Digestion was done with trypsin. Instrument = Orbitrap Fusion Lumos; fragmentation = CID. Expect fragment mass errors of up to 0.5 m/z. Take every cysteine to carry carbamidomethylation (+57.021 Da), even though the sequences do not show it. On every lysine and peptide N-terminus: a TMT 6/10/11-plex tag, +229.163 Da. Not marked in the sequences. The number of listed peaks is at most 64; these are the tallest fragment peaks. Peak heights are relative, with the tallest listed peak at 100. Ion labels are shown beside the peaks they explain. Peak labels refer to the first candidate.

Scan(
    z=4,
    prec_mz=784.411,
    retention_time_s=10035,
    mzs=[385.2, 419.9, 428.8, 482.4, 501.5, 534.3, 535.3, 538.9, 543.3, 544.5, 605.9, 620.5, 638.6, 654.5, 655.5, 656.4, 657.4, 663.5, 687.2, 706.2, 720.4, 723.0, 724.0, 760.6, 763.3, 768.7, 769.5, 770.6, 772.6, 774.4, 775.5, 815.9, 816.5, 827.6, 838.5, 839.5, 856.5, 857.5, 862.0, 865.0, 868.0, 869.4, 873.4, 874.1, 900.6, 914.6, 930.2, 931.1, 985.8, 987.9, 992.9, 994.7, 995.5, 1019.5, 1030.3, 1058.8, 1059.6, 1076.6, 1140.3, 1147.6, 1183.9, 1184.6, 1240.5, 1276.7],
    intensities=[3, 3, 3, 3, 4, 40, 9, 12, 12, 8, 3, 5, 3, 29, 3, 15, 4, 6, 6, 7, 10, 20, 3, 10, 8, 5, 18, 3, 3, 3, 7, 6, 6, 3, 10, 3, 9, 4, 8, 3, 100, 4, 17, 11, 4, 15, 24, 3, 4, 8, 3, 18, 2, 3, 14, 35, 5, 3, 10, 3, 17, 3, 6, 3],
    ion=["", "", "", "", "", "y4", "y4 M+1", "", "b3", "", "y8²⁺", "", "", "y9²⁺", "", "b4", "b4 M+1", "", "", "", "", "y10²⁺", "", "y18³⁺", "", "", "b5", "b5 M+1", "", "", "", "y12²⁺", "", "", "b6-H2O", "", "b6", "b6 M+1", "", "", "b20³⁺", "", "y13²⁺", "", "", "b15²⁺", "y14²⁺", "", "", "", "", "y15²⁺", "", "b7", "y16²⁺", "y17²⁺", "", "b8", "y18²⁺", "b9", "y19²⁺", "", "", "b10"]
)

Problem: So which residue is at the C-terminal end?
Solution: That is arginine (R).

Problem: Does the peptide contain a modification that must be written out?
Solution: No, there is none to report.

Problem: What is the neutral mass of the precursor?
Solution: Taking the proton mass 1.00728 off the m/z and then multiplying by 4 gives 3133.615 Da.

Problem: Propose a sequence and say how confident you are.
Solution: ANQILSYGAELDADHPGFKDPVYR, 99%

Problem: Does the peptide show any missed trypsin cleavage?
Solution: No cut occurred after K19, so the count is 1.

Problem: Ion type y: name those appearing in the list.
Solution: y4, y8, y9, y10, y12, y13, y14, y15, y16, y17, y18 and y19.